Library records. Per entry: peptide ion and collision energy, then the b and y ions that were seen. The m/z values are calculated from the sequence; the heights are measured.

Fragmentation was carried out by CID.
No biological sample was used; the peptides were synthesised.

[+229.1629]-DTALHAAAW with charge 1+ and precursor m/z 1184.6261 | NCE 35
345.197 10 = b1 / 418.208 10 = y4 / 446.245 40 = b2 / 517.282 150 = b3
555.267 40 = y5 / 630.366 340 = b4 / 668.352 10 = y6 / 739.389 110 = y7
767.425 490 = b5 / 838.462 620 = b6 / 840.436 90 = y8 / 909.499 830 = b7
980.536 1000 = b8

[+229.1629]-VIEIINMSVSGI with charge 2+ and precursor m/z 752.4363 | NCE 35
276.155 250 = y3 / 329.239 50 = b1 / 462.256 350 = y5 / 571.365 200 = b3
593.296 300 = y6 / 684.449 250 = b4 / 707.339 450 = y7 / 797.533 600 = b5
820.423 100 = y8 / 911.576 400 = b6 / 933.507 100 = y9 / 1042.617 1000 = b7
1129.649 250 = b8 / 1228.717 750 = b9

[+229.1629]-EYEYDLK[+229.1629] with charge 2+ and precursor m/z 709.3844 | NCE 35
359.213 140 = b1 / 376.276 230 = y1 / 489.360 1000 = y2 / 522.276 130 = b2
530.282 20 = y6^2 / 604.387 100 = y3 / 651.319 310 = b3 / 767.450 190 = y4
814.382 80 = b4 / 896.493 110 = y5 / 929.409 980 = b5 / 1042.493 90 = b6
1059.556 190 = y6

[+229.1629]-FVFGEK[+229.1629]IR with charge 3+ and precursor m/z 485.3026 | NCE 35
175.119 360 = y1 / 288.203 50 = y2 / 323.234 330 = y3^2 / 377.239 150 = b1
387.755 40 = y4^2 / 416.266 60 = y5^2 / 489.800 40 = y6^2 / 539.335 220 = y7^2
583.852 870 = b6^2 / 623.375 110 = b3 / 640.394 1000 = b7^2 / 645.461 20 = y3
680.397 90 = b4 / 809.440 160 = b5 / 831.525 30 = y5 / 978.593 30 = y6
1077.662 10 = y7

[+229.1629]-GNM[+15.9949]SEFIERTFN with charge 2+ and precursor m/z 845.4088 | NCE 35
537.278 333 = y4 / 655.324 333 = b9^2 / 764.345 667 = b5 / 779.405 1000 = y6
926.473 333 = y7 / 1024.497 333 = b7 / 1153.540 667 = b8